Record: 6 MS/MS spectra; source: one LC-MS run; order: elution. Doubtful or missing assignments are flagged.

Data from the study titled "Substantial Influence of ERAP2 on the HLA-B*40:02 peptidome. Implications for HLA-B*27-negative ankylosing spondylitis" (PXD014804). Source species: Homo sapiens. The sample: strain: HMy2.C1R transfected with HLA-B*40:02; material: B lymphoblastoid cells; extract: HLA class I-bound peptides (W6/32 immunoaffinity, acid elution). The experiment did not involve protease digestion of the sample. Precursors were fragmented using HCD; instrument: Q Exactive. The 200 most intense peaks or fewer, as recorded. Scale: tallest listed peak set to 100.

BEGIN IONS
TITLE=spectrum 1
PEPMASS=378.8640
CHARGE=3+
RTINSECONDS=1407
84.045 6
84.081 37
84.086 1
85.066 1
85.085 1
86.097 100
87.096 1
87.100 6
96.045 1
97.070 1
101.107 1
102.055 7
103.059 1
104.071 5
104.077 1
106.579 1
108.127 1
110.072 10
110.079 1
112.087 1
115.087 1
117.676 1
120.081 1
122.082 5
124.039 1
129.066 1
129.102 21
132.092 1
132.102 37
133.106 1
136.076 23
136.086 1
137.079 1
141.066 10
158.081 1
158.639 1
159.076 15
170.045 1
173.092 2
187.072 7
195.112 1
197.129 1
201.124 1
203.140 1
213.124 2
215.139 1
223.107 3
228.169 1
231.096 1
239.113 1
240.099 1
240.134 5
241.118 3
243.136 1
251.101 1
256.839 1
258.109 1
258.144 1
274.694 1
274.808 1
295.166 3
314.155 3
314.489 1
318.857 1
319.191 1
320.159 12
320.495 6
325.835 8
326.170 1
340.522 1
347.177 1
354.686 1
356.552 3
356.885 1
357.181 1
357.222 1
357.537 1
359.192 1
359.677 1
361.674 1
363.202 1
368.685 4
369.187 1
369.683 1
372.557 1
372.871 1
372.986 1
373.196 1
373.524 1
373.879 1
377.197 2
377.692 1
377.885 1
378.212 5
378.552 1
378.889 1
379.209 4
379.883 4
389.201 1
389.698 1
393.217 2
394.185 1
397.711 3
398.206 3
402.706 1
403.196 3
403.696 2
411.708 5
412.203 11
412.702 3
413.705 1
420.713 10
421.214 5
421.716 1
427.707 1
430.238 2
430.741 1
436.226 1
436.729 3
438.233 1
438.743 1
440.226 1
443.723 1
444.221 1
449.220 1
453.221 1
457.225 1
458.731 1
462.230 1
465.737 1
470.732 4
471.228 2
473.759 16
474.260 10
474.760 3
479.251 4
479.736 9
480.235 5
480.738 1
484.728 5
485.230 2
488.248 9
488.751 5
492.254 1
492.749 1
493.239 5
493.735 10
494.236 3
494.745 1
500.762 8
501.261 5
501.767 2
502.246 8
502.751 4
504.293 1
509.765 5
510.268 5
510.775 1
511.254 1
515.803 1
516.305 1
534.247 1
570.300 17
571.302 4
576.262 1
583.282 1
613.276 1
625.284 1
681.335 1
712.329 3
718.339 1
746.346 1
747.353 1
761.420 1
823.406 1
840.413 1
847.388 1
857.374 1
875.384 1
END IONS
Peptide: no confident match
Neutral mass: 1133.570 Da

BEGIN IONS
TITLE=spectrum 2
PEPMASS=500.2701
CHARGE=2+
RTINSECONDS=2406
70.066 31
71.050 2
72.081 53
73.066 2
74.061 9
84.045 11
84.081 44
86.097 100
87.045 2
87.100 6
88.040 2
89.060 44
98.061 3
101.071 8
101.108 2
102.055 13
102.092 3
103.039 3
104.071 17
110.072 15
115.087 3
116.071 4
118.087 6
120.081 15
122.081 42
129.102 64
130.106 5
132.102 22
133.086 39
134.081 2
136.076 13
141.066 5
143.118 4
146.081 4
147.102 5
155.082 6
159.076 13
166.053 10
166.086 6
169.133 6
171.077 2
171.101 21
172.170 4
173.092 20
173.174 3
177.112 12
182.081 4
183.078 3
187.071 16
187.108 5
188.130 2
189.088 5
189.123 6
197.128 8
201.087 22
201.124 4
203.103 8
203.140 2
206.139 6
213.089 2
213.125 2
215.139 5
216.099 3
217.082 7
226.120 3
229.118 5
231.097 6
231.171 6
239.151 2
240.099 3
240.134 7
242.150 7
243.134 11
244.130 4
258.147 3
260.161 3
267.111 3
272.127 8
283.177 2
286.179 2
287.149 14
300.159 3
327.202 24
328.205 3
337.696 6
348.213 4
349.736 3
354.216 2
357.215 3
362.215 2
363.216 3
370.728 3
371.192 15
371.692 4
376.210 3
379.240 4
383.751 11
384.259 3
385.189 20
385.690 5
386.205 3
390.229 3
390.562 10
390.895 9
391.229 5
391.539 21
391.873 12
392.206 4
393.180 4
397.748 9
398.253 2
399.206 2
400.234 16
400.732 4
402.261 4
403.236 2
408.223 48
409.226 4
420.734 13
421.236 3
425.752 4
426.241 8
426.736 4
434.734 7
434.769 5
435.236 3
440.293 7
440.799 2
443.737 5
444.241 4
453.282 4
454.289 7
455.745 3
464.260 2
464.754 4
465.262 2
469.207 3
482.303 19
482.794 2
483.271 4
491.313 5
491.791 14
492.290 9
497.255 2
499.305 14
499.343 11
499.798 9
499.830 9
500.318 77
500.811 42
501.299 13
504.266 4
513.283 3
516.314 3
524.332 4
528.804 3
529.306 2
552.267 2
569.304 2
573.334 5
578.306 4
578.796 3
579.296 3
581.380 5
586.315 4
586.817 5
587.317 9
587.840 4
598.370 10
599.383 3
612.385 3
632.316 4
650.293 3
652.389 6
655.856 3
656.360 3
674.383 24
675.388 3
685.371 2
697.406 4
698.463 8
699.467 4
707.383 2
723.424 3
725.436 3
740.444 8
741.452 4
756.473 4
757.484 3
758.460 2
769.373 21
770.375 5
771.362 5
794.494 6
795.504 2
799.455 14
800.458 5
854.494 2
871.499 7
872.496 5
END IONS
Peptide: AEFQRHVL, probability 0.98
Chemical formula: C45H70N14O12
Precursor error: -4.1 ppm
Protein's organism: Homo sapiens
Neutral mass: 998.526 Da
Residues the ladder does not order: none
Interpreted peaks: imm. L/I 86.10 | imm. V 72.08 | y1 132.10 | b2 201.09 | b6 769.37 | a2 173.09 | b6²⁺ 385.19 | y6²⁺ 400.23 | imm. F 120.08 | imm. H 110.07 | y6 799.46 | imm. E 102.06 | imm. E-H2O 84.05 | imm. Q 101.07 | y2 231.17 | y5 652.39 | imm. L/I isotope 87.10 | y6 isotope 800.46 | b6 isotope 770.38 | b6²⁺ isotope 385.69 | y7²⁺ 464.75 | b5 632.32 | y6²⁺ isotope 400.73 | y4 524.33 | y7-H2O²⁺ 455.75 | b2-H2O 183.08

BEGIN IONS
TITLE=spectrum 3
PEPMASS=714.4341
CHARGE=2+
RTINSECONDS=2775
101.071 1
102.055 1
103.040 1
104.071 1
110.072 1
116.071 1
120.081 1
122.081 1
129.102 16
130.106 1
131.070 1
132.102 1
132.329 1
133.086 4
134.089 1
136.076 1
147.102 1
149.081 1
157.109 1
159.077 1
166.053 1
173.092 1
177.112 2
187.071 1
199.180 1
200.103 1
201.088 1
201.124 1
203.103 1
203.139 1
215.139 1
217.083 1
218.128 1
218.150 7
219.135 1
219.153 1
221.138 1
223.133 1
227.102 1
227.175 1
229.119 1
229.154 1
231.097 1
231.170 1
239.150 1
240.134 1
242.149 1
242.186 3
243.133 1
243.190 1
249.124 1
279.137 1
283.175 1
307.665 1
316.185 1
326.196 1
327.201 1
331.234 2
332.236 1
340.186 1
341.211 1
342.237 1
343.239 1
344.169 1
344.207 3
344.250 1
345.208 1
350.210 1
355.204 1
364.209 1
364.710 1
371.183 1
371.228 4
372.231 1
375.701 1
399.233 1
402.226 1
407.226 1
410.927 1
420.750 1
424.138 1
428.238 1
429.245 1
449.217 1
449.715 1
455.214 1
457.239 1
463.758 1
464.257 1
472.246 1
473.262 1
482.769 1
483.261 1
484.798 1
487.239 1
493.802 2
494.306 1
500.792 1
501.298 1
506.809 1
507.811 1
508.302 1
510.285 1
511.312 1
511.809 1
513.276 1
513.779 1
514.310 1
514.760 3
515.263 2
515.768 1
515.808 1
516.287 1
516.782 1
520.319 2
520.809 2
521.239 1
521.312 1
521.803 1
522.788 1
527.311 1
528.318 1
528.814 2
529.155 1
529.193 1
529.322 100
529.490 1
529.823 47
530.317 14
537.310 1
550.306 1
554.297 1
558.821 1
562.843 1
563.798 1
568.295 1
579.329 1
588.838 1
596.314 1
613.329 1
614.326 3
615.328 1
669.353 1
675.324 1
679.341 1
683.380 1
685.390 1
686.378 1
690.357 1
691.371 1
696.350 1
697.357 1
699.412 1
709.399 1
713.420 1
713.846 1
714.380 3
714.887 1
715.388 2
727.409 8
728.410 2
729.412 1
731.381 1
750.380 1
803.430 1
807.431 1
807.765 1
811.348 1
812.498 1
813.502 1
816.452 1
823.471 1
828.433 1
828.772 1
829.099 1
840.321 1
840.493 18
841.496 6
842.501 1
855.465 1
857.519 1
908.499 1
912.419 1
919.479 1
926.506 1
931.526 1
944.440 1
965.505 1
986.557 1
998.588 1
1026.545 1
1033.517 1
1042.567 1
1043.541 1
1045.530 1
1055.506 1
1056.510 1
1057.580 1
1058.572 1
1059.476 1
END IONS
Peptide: not identified
Neutral mass: 1426.854 Da

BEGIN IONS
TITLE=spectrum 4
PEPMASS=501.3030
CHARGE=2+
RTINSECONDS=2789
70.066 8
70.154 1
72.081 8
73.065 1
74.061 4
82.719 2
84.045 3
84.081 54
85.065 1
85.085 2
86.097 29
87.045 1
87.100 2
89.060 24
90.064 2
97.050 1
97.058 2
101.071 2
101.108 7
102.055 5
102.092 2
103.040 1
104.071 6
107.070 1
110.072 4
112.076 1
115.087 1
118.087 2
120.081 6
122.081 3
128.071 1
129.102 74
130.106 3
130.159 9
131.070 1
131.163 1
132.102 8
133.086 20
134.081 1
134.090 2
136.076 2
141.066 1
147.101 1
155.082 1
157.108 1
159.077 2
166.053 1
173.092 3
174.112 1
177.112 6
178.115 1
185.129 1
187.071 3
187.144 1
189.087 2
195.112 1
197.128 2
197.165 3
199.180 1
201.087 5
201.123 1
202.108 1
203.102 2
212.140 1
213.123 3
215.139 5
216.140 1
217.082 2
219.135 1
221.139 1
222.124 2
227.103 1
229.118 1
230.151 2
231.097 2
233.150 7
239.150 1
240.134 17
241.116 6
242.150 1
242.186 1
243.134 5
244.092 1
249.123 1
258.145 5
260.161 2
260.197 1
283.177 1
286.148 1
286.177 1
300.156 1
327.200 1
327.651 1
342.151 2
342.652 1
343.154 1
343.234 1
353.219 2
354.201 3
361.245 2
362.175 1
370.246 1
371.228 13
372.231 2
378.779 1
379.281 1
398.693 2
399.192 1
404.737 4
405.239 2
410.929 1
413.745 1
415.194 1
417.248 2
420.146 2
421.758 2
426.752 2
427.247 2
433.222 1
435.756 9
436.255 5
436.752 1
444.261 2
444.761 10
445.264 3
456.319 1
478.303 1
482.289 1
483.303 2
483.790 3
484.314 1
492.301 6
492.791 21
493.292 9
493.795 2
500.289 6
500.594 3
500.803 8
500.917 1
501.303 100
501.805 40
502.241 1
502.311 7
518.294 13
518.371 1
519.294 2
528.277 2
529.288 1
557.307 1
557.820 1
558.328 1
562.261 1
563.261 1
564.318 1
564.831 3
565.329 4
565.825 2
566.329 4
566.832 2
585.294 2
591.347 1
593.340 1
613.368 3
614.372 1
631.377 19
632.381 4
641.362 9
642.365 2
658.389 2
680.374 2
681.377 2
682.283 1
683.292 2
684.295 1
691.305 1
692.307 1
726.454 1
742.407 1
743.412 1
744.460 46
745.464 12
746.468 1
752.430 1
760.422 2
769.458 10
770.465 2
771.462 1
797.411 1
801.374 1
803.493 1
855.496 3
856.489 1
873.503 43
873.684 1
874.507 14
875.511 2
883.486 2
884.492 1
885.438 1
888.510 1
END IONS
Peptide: KELAAQTIK, probability 0.95
Chemical formula: C44H80N12O14
Precursor error: -0.2 ppm
Protein's organism: Homo sapiens
Neutral mass: 1000.591 Da
Residues the ladder does not order: A4-Q6
Interpreted peaks: precursor²⁺ 501.30 | y1-H2O 129.10 | imm. K-NH3 84.08 | y7 744.46 | y8 873.50 | precursor²⁺ isotope 501.81 | imm. L/I 86.10 | precursor-NH3²⁺ 492.79 | y6 631.38 | b2-H2O 240.13 | y8 isotope 874.51 | b3 371.23 | y7 isotope 745.46 | precursor-NH3²⁺ isotope 493.29 | b6 641.36 | a1 101.11 | precursor²⁺ 2nd isotope 502.31 | b2-NH3 241.12 | precursor-H2O²⁺ 492.30 | b2 258.15 | imm. E 102.06 | imm. T 74.06 | y6 isotope 632.38 | b4-NH3²⁺ 213.12 | imm. E-H2O 84.05 | y6-H2O 613.37 | b3-NH3 354.20 | y1-H2O isotope 130.11 | b8 855.50 | b3 isotope 372.23 | imm. K-NH3 isotope 85.09 | b3-H2O 353.22 | b6 isotope 642.37 | imm. L/I isotope 87.10 | y3 361.25 | a2 230.15 | imm. Q 101.07 | precursor-NH3²⁺ 2nd isotope 493.80 | y8 2nd isotope 875.51 | y7 2nd isotope 746.47 | a3 343.23 | y2 260.20 | y2-H2O 242.19 | b7 742.41 | y6-H2O isotope 614.37 | y7-H2O 726.45 | b7 isotope 743.41

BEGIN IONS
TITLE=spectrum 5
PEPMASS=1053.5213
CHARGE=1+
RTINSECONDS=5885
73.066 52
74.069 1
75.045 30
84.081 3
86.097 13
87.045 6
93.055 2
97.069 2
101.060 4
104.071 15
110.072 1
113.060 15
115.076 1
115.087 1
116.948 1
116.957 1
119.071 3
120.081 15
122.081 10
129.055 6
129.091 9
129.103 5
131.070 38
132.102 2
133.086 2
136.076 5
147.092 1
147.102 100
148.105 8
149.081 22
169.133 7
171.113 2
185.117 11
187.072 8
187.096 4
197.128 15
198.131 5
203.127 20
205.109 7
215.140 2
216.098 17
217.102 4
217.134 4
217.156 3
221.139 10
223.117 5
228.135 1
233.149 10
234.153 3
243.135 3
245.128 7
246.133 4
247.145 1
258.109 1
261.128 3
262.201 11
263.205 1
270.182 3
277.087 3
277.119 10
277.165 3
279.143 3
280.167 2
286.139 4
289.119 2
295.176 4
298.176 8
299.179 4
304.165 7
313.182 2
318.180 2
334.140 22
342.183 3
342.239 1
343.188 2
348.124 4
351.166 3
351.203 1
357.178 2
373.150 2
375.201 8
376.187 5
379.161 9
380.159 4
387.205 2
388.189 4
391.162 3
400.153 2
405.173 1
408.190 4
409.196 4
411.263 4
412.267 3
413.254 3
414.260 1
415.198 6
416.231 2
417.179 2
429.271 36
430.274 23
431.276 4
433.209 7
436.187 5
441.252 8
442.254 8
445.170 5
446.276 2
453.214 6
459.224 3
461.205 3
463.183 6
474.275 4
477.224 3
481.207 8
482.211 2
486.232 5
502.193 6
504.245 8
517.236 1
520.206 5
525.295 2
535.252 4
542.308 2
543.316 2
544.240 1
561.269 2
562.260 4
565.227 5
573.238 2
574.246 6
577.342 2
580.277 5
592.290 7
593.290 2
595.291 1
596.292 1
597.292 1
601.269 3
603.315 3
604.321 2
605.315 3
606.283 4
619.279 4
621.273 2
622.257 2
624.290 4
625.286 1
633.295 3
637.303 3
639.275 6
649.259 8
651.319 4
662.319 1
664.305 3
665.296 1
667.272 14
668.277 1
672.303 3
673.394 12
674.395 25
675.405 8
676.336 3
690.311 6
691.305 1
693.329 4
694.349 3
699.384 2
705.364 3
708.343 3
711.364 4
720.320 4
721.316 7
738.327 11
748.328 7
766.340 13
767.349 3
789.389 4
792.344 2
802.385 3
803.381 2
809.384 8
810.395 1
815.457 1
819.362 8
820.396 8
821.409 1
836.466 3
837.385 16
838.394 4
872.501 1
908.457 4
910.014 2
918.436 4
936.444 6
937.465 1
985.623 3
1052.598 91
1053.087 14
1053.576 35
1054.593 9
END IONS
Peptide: GEFEGFVAVV, probability 0.90
Chemical formula: C50H72N10O15
Precursor error: -3.6 ppm
Protein's organism: Homo sapiens
Neutral mass: 1052.514 Da
Residues the ladder does not order: G1-E2
Interpreted peaks: b3 334.14 | b8 837.39 | imm. F 120.08 | b6 667.27 | b7 766.34 | a8 809.38 | b8-H2O 819.36 | b6-H2O 649.26 | b2 187.07 | b7-H2O 748.33 | b9 936.44 | a6 639.28 | b5-H2O 502.19 | b4 463.18 | b5 520.21 | b8 isotope 838.39 | b9-H2O 918.44 | a9 908.46 | b7 isotope 767.35 | y3-H2O 270.18 | y2 217.16 | b6 isotope 668.28

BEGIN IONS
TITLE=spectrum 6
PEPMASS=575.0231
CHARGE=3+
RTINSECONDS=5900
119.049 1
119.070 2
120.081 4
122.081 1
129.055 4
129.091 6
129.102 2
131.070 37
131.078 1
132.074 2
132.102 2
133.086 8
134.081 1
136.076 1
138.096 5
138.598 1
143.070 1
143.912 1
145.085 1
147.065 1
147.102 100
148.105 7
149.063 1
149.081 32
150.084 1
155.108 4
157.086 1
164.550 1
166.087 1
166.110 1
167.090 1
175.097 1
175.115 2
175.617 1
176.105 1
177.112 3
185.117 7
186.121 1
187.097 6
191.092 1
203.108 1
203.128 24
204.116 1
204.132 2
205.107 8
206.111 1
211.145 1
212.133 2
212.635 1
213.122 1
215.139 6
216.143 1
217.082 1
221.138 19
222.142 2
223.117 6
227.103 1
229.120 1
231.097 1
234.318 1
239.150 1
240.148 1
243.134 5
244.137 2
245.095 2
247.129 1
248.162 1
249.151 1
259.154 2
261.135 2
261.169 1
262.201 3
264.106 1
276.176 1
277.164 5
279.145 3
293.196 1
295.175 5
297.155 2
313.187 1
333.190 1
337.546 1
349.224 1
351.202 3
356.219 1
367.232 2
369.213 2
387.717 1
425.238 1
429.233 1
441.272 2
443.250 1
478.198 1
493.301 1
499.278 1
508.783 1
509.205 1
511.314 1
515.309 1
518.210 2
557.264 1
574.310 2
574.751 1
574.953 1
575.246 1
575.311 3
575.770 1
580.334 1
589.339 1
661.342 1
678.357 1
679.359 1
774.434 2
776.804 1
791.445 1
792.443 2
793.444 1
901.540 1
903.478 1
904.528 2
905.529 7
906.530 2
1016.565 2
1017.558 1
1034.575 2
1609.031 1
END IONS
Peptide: no peptide assigned
Neutral mass: 1722.047 Da